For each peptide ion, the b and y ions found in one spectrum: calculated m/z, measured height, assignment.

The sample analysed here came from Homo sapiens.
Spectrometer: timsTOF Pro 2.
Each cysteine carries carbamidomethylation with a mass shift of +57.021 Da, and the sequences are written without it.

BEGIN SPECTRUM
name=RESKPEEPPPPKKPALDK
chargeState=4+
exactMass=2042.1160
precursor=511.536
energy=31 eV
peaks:
262.140 584 [y2]
373.183 664 [b3]
428.712 473 [b7 2+]
446.261 393 [y4]
448.782 654 [y8 2+]
477.238 617 [b8 2+]
497.308 388 [y9 2+]
501.278 345 [b4]
525.764 510 [b9 2+]
543.314 356 [y5]
545.835 542 [y10 2+]
594.361 579 [y11 2+]
598.331 330 [b5]
658.882 58 [y12 2+]
671.409 345 [y6]
723.404 999 [y13 2+]
727.373 282 [b6]
771.930 399 [y14 2+]
799.504 430 [y7]
856.416 494 [b7]
896.556 324 [y8]
953.469 276 [b8]
993.609 377 [y9]
1050.521 313 [b9]
1147.574 260 [b10]
END SPECTRUM

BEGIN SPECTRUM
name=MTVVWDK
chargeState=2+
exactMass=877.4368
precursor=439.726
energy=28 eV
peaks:
262.140 159 [y2]
332.164 178 [b3]
448.219 585 [y3]
547.287 499 [y4]
646.356 765 [y5]
732.339 105 [b6]
747.404 999 [y6]
END SPECTRUM

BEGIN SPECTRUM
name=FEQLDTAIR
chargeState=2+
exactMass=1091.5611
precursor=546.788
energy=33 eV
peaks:
277.118 544 [b2]
359.240 132 [y3]
405.177 718 [b3]
460.288 257 [y4]
575.315 999 [y5]
688.399 885 [y6]
734.336 389 [b6]
816.457 502 [y7]
945.500 550 [y8]
END SPECTRUM

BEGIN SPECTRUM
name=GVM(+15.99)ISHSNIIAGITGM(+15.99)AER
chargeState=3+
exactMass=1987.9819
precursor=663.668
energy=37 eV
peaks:
304.133 862 [b3]
340.655 999 [y6 2+]
375.199 957 [y3]
417.217 315 [b4]
478.237 652 [b9 2+]
579.255 715 [y5]
641.308 484 [b6]
655.350 810 [b13 2+]
680.303 736 [y6]
728.340 231 [b7]
793.387 673 [y7]
842.383 873 [b8]
850.409 662 [y8]
921.446 379 [y9]
955.467 841 [b9]
966.487 715 [y18 2+]
1068.551 599 [b10]
1139.588 715 [b11]
1196.609 999 [b12]
END SPECTRUM

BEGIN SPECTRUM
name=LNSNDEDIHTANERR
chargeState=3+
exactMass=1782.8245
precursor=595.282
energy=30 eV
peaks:
429.209 477 [b4]
442.228 715 [y7 2+]
498.770 545 [y8 2+]
620.805 959 [y10 2+]
678.319 414 [y11 2+]
735.340 380 [y12 2+]
746.390 687 [y6]
778.856 999 [y13 2+]
835.878 346 [y14 2+]
END SPECTRUM

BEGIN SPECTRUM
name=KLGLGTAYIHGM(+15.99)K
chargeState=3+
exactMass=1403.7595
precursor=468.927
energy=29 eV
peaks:
242.186 745 [b2]
244.618 726 [y4 2+]
294.148 260 [y2]
351.170 509 [y3]
382.692 569 [y6 2+]
412.292 369 [b4]
468.734 623 [y8 2+]
469.313 696 [b5]
488.229 642 [y4]
497.245 999 [y9 2+]
527.806 54 [b10 2+]
556.317 406 [b11 2+]
570.361 406 [b6]
582.298 545 [y11 2+]
601.313 200 [y5]
638.840 557 [y12 2+]
641.398 412 [b7]
764.376 539 [y6]
804.461 769 [b8]
835.413 309 [y7]
917.545 472 [b9]
936.461 54 [y8]
993.482 406 [y9]
1106.566 266 [y10]
1163.588 242 [y11]
END SPECTRUM

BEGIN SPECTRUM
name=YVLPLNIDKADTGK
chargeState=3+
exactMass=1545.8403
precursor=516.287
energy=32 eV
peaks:
204.134 341 [y2]
263.139 399 [b2]
305.182 280 [y3]
491.246 208 [y5]
537.793 560 [y10 2+]
586.320 323 [y11 2+]
619.341 219 [y6]
642.862 999 [y12 2+]
700.403 151 [b6]
734.368 277 [y7]
847.452 417 [y8]
961.495 176 [y9]
1074.579 147 [y10]
1171.632 144 [y11]
END SPECTRUM

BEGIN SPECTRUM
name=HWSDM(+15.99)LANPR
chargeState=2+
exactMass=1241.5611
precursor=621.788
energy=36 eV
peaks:
324.146 999 [b2]
386.215 787 [y3]
457.252 811 [y4]
570.336 658 [y5]
832.398 752 [y7]
857.361 588 [b7]
919.430 881 [y8]
971.404 681 [b8]
1068.457 505 [b9]
1105.510 646 [y9]
END SPECTRUM

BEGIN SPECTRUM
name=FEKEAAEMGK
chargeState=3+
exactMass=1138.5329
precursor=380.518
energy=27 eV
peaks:
268.131 999 [y5 2+]
277.118 525 [b2]
335.175 525 [y3]
405.213 379 [b3]
464.217 576 [y4]
534.256 398 [b4]
535.254 619 [y5]
605.293 303 [b5]
606.292 430 [y6]
676.330 215 [b6]
735.334 563 [y7]
END SPECTRUM

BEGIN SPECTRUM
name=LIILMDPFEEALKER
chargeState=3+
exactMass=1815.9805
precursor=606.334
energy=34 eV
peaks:
227.175 257 [b2]
304.162 225 [y2]
340.259 355 [b3]
432.257 192 [y3]
437.735 260 [y7 2+]
453.344 153 [b4]
511.269 244 [y8 2+]
545.341 332 [y4]
559.796 264 [y9 2+]
616.378 234 [y5]
617.309 589 [y10 2+]
682.829 550 [y11 2+]
739.371 563 [y12 2+]
745.420 592 [y6]
795.913 999 [y13 2+]
796.464 247 [b7]
874.463 787 [y7]
1021.531 33 [y8]
1118.584 566 [y9]
1233.611 482 [y10]
1364.651 133 [y11]
1477.736 91 [y12]
END SPECTRUM

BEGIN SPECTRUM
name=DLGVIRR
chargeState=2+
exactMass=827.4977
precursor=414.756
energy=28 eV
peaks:
286.140 622 [b3]
331.220 815 [y2]
444.304 386 [y3]
543.373 639 [y4]
600.394 999 [y5]
654.393 79 [b6]
END SPECTRUM

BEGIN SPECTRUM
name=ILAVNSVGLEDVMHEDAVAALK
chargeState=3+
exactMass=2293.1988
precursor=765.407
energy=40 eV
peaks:
397.281 883 [b4]
687.404 912 [y7]
799.398 941 [y15 2+]
816.446 145 [y8]
848.932 999 [y16 2+]
949.470 941 [y18 2+]
953.505 405 [y9]
1034.523 478 [y20 2+]
END SPECTRUM